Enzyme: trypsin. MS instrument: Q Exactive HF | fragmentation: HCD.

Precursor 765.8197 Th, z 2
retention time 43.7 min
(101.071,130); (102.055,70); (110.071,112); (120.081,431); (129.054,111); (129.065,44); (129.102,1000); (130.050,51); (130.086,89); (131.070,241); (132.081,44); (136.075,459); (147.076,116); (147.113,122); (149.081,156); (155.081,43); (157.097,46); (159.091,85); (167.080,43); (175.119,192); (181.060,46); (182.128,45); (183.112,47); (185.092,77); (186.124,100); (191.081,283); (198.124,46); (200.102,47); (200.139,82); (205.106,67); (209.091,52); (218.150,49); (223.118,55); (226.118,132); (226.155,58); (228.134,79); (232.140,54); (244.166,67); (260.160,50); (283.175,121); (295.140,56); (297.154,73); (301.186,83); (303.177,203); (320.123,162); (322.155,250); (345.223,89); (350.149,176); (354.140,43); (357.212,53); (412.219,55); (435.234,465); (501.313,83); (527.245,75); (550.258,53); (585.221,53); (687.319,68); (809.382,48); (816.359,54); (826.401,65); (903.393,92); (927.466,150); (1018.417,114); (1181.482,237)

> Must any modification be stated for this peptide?
Modifications to report: none.

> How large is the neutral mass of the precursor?
1529.625 Da, found by subtracting 1.00728 from the m/z and multiplying the difference by 2.

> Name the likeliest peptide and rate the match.
YWYDSEHDPYR (confidence 0.99)

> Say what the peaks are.
Imm-E = 102.055, Imm-H = 110.071, Imm-Y = 136.075, Imm-W = 159.091, y1+ = 175.119, a2+ = 322.155, b2+ = 350.149, int(SEH) = 354.140, y3+ = 435.234, y4+ = 550.258, y5+ = 687.319, y6+ = 816.359, y7+ = 903.393, y8+ = 1018.417, y9+ = 1181.482